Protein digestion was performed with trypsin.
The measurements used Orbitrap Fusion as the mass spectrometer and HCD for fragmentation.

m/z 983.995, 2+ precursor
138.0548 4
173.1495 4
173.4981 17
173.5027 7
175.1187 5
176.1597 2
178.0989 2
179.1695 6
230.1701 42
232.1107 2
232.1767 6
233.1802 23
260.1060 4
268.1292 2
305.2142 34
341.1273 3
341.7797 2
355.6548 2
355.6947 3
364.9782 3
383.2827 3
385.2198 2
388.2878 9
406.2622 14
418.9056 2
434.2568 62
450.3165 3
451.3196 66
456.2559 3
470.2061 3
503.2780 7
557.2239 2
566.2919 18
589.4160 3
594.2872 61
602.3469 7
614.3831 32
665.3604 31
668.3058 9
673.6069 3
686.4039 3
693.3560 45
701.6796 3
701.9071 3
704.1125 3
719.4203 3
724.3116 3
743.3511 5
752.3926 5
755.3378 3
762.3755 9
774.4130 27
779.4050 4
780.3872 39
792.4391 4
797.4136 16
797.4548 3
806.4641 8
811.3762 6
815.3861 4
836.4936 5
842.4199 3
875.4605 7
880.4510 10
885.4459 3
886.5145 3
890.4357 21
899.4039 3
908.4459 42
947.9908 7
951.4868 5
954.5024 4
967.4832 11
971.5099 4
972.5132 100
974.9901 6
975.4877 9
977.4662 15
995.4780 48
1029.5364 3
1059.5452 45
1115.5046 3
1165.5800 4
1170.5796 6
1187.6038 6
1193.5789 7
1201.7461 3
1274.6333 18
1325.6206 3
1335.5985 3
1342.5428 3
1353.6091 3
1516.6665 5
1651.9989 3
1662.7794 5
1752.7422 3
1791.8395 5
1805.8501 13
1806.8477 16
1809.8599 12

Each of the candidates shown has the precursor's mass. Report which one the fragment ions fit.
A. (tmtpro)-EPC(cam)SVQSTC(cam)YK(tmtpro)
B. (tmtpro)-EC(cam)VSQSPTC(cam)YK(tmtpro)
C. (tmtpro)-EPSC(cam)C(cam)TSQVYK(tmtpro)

The answer is B, (tmtpro)-EC(cam)VSQSPTC(cam)YK(tmtpro).

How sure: almost certain, 99%
Explained peaks: 232.1107 -> int C(cam)V-CO; 260.1060 -> int C(cam)V; 305.2142 -> intact tag; 406.2622 -> a1; 434.2568 -> b1; 451.3196 -> y1; 566.2919 -> a2; 594.2872 -> b2; 614.3831 -> y2; 665.3604 -> a3; 693.3560 -> b3; 752.3926 -> a4; 762.3755 -> b4-H2O; 774.4130 -> y3; 780.3872 -> b4; 875.4605 -> y4; 880.4510 -> a5; 890.4357 -> b5-H2O; 908.4459 -> b5; 954.5024 -> y5-H2O; 967.4832 -> a6; 972.5132 -> y5; 974.9901 -> precursor-H2O++; 975.4877 -> precursor-NH3++; 977.4662 -> b6-H2O; 995.4780 -> b6; 1059.5452 -> y6; 1165.5800 -> a8; 1170.5796 -> y7-NH3; 1187.6038 -> y7; 1193.5789 -> b8; 1274.6333 -> y8; 1325.6206 -> a9; 1335.5985 -> b9-H2O; 1353.6091 -> b9; 1516.6665 -> b10